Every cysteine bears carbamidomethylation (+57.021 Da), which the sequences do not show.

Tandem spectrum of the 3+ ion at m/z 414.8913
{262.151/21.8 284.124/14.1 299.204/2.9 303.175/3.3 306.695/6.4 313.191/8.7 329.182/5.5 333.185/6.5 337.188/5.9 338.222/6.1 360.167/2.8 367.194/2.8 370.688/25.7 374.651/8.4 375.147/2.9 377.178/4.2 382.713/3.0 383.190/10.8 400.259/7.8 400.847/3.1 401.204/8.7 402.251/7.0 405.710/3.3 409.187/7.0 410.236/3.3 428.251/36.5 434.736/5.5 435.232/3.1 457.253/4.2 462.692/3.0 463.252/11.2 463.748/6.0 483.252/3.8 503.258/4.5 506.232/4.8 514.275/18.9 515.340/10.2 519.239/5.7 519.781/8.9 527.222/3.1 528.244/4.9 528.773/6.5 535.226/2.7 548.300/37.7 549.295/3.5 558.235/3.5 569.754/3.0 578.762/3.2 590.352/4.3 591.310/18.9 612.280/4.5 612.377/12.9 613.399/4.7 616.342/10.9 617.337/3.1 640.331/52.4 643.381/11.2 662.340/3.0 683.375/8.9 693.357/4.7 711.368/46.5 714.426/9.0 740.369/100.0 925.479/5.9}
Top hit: FGIGKPEGPNAR, 0.99
Formula: C55H87N17O16 | Mass error: +0.3 ppm | Bonds covered: 6 of 11 | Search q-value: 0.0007 | Species: Myxococcus xanthus | Stretches of unproven order: G2-I3, P6-E7, P9-R12
Assignments:
{262.151/21.8 [n/a] 284.124/14.1 [int(PEG)] 299.204/2.9 [n/a] 303.175/3.3 [n/a] 306.695/6.4 [n/a] 313.191/8.7 [n/a] 329.182/5.5 [n/a] 333.185/6.5 [n/a] 337.188/5.9 [n/a] 338.222/6.1 [n/a] 360.167/2.8 [n/a] 367.194/2.8 [n/a] 370.688/25.7 [y7++] 374.651/8.4 [n/a] 375.147/2.9 [n/a] 377.178/4.2 [n/a] 382.713/3.0 [n/a] 383.190/10.8 [n/a] 400.259/7.8 [n/a] 400.847/3.1 [n/a] 401.204/8.7 [n/a] 402.251/7.0 [n/a] 405.710/3.3 [n/a] 409.187/7.0 [n/a] 410.236/3.3 [n/a] 428.251/36.5 [n/a] 434.736/5.5 [y8++] 435.232/3.1 [n/a] 457.253/4.2 [y4] 462.692/3.0 [n/a] 463.252/11.2 [y9++] 463.748/6.0 [n/a] 483.252/3.8 [n/a] 503.258/4.5 [n/a] 506.232/4.8 [n/a] 514.275/18.9 [y5] 515.340/10.2 [n/a] 519.239/5.7 [n/a] 519.781/8.9 [n/a] 527.222/3.1 [n/a] 528.244/4.9 [n/a] 528.773/6.5 [n/a] 535.226/2.7 [n/a] 548.300/37.7 [y11++] 549.295/3.5 [n/a] 558.235/3.5 [n/a] 569.754/3.0 [n/a] 578.762/3.2 [n/a] 590.352/4.3 [n/a] 591.310/18.9 [n/a] 612.280/4.5 [n/a] 612.377/12.9 [n/a] 613.399/4.7 [n/a] 616.342/10.9 [n/a] 617.337/3.1 [n/a] 640.331/52.4 [n/a] 643.381/11.2 [n/a] 662.340/3.0 [n/a] 683.375/8.9 [n/a] 693.357/4.7 [n/a] 711.368/46.5 [n/a] 714.426/9.0 [n/a] 740.369/100.0 [y7] 925.479/5.9 [y9]}
Further peaks fit a co-eluting peptide: KAEVPDAV, 2+, precursor 414.73. Ions: b3 329.182, y4 401.204, b4 428.251, b6 640.331, b7 711.368

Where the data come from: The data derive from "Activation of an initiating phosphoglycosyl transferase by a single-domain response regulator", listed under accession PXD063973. Sample from Myxococcus xanthus DK 1622. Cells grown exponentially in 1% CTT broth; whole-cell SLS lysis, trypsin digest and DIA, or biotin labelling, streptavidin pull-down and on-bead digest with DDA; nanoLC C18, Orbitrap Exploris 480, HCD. Experimental condition: strain: DK1622 background; material: cells. The digestion used trypsin. Instrument: Orbitrap Exploris 480, HCD.